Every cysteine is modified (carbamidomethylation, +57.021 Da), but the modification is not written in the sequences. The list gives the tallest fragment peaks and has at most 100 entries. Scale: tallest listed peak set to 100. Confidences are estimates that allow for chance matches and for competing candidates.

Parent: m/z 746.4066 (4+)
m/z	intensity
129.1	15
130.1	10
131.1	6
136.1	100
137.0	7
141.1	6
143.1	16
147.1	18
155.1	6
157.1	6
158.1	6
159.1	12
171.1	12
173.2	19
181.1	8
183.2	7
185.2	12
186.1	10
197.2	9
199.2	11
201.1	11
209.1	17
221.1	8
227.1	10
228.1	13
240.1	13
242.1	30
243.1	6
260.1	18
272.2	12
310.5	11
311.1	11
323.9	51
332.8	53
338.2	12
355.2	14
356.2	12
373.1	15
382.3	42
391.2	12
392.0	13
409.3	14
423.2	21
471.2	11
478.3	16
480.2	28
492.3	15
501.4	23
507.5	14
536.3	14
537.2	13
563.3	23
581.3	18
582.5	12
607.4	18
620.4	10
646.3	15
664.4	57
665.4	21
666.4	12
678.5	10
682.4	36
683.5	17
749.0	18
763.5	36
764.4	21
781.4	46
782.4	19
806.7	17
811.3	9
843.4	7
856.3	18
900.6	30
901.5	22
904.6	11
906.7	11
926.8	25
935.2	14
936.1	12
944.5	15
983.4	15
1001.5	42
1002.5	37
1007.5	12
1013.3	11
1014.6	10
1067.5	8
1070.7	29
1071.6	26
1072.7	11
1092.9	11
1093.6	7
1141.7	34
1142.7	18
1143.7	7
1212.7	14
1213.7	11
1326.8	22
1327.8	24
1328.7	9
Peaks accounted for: 136.1 -> imm Y, 664.4 -> b7-H2O or y13²⁺, 781.4 -> b8, 1001.5 -> b10, 682.4 -> b7, 763.5 -> b16-H2O²⁺ or b8-H2O, 1141.7 -> y11, 900.6 -> y8, 1070.7 -> y10, 480.2 -> b5, 501.4 -> b10²⁺, 563.3 -> b6-H2O, 901.5 -> y8+i, 1326.8 -> y13, 423.2 -> y3, 782.4 -> b8+i, 607.4 -> y5, 1142.7 -> y11+i, 749.0 -> y15²⁺, 581.3 -> b6, 147.1 -> y1, 856.3 -> y17²⁺, 260.1 -> y2, 209.1 -> b2, 683.5 -> b7+i, 806.7 -> y16²⁺, 944.5 -> b9, 129.1 -> y1-H2O, 1212.7 -> y12, 409.3 -> b4, 507.5 -> y9²⁺, 935.2 -> y19²⁺, 536.3 -> y4, 391.2 -> b8²⁺ or b4-H2O, 1213.7 -> y12+i, 906.7 -> y18²⁺, 181.1 -> a2, 843.4 -> y7
Candidate: HASLATTVYGLGTVDGINAAGLGVHALYLK
Conf.: confident
PTMs: none
Molecular formula: C135H216N36O40
Calculated monoisotopic mass: 2981.5975 Da
Mass error: -0.1 ppm
Explained intensity: 50%
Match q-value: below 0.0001
Protein match: Choloylglycine hydrolase, putative (MSMEG_5454, A0R3F5)
Position in protein: 61-90
Taxon: Mycolicibacterium smegmatis
Residues whose order the peaks leave open: H1-A2, S3-L4, G16-I17, V24-H25

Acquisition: Organism(s): Mycolicibacterium smegmatis. Experimental condition: material: whole cells; medium: Middlebrook 7H9; time: mid-exponential phase (OD600 0.8); genotype: wild type. Digestion enzyme: trypsin. Instrument used: Orbitrap Fusion. Fragment masses are of low resolution, good to about 0.5 m/z.